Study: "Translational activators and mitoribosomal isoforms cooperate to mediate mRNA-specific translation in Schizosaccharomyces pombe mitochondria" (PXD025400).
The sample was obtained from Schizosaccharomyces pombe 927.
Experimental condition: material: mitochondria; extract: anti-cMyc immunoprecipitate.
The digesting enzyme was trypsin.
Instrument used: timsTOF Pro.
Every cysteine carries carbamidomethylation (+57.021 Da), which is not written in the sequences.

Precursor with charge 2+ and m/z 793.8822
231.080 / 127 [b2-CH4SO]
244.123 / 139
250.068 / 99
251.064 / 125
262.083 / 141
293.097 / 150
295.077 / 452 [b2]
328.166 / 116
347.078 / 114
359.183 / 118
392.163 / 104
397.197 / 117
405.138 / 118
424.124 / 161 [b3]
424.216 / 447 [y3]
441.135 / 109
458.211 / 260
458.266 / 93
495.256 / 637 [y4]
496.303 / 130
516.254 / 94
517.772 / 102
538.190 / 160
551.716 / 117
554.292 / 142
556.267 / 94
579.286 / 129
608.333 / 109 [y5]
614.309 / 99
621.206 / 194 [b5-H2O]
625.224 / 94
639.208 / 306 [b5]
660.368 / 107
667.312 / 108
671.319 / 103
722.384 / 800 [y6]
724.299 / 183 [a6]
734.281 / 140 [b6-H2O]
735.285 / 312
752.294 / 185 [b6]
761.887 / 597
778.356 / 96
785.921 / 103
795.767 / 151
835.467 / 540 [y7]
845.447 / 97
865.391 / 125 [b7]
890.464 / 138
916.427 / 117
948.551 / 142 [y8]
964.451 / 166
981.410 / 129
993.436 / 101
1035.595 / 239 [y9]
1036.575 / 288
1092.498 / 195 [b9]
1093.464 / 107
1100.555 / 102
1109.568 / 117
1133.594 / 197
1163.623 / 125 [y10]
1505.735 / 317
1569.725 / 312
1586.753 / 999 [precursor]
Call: M[Oxidation]M[Oxidation]EQSLLNLAYNK
Match probability: 0.99
Runners-up: none
Modified residues: oxidation on M1 and oxidation on M2; Theoretical neutral mass: 1585.7480 Da; Precursor mass error: +1.2 ppm; Backbone bonds with an ion: 9 of 12; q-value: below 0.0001; Organism: Schizosaccharomyces pombe; Neutral mass: 1585.750 Da; Stretches of unproven order: Y11-K13